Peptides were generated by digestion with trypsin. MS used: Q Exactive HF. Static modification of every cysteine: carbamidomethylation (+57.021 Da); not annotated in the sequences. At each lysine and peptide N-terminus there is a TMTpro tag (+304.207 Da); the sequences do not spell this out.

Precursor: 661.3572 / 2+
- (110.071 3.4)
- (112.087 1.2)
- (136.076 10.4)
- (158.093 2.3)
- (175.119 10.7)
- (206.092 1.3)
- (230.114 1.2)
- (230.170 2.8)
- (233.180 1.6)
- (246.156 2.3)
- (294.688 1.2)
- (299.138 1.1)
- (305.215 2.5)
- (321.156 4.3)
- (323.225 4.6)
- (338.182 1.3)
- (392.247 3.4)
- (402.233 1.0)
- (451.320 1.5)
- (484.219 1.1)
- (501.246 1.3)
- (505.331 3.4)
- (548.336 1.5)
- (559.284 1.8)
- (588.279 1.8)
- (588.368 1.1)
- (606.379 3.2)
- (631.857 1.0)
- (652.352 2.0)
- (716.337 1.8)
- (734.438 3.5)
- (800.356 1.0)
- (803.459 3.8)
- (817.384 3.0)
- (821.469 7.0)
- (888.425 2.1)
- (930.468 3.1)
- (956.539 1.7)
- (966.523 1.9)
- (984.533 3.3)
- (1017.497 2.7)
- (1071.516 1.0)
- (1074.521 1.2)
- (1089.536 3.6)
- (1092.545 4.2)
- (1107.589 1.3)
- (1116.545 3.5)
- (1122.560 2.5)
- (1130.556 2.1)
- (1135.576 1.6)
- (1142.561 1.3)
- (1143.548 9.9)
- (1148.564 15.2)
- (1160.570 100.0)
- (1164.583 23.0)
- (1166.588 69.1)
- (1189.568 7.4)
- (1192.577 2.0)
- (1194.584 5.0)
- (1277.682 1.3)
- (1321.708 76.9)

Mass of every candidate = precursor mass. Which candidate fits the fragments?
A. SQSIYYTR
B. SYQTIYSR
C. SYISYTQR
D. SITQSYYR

D; SITQSYYR.

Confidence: high
Fragment matches:
112.087	imm(R-NH3)
136.076	imm(Y)
158.093	y1-NH3+
175.119	y1+
305.215	tag ion
321.156	y2-NH3+
338.182	y2+
392.247	b1+
484.219	y3-NH3+
501.246	y3+
505.331	b2+
588.279	y4+
588.368	b3-H2O+
606.379	b3+
652.352	prec-H2O++
716.337	y5+
734.438	b4+
800.356	y6-NH3+
803.459	b5-H2O+
817.384	y6+
821.469	b5+
930.468	y7+
956.539	a6+
966.523	b6-H2O+
984.533	b6+
1321.708	prec+